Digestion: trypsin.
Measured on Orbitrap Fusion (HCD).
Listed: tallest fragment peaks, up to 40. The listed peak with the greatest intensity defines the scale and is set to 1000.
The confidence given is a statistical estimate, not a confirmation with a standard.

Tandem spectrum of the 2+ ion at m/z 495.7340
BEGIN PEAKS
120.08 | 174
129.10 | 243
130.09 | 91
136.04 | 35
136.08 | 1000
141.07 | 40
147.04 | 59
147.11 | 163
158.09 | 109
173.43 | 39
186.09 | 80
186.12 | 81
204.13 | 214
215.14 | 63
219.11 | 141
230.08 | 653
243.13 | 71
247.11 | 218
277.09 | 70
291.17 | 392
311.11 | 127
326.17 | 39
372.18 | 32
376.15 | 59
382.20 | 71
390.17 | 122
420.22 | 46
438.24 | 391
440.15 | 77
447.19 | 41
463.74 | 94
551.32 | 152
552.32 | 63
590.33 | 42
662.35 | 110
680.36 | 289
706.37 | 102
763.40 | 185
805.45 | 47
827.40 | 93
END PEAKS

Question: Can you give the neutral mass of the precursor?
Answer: Evaluating 2 × (m/z − 1.00728) gives 989.453 Da.

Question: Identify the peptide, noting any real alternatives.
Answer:
  YM[Oxidation]EIFSGK (confidence 99%)

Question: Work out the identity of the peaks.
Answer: {"immonium Y": 136.08, "y3": 291.17, "y4": 438.24, "y6": 680.36, "y1-H2O": 129.10, "b2-CH4SO": 247.11, "y2": 204.13, "y7-CH4SO": 763.40, "immonium F": 120.08, "y1": 147.11, "y5": 551.32, "b2": 311.11, "y6-H2O": 662.35, "precursor-CH4SO²⁺": 463.74, "y7": 827.40, "y1-NH3": 130.09, "y2-H2O": 186.12, "b3": 440.15, "internal EI": 243.13, "internal M[Oxidation]E": 277.09, "internal EI-CO": 215.14, "b3-CH4SO": 376.15, "y4-H2O": 420.22}

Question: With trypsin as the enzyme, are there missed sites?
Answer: None.

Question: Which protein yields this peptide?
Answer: Phosphate acyltransferase (plsX, Q8RGX8), residues 164 to 171.

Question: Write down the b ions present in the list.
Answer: b2 and b3.

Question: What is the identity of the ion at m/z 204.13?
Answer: The ion y2 gives the peak at m/z 204.13; it corresponds to the last 2 residues (GK), charge 1+.